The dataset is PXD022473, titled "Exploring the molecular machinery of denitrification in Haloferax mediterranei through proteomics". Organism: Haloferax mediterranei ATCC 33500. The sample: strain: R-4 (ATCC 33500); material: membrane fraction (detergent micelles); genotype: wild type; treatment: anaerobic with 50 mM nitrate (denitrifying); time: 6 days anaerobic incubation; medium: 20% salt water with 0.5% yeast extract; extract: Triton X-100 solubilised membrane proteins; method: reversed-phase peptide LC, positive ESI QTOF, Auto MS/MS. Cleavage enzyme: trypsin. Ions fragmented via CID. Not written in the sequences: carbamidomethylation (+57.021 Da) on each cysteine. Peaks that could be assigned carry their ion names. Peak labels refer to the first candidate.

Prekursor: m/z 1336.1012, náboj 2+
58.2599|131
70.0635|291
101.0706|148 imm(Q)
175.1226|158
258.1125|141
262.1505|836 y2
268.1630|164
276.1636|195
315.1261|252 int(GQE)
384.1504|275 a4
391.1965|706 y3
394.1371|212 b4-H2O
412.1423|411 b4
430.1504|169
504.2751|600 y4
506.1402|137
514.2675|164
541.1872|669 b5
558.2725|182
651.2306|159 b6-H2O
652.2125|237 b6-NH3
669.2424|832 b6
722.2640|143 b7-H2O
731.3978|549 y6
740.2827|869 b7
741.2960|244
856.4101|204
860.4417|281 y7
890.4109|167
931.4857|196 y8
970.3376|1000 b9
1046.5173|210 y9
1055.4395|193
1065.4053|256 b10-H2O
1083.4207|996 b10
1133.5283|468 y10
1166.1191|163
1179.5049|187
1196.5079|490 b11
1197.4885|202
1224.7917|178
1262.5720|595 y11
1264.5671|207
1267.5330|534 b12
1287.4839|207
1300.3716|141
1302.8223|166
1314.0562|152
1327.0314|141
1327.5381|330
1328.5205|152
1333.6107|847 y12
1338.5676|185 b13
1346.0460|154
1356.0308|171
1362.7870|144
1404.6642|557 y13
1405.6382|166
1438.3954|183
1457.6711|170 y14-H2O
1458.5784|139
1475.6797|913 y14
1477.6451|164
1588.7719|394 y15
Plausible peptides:
1. [Gln->pyro-Glu]-QDGQEQADDIIAAAESDAENILESR - 0.99
Modifications: cyclisation to pyroglutamate on the N-terminus
Explained intensity: 72%
Protein: A-type ATP synthase subunit E (atpE, I3R1C8)
Position in protein: 23-47
Precursor neutral mass: 2670.188 Da
Order not fixed by the main ion series: Q1-Q4, N20-I21, S24-R25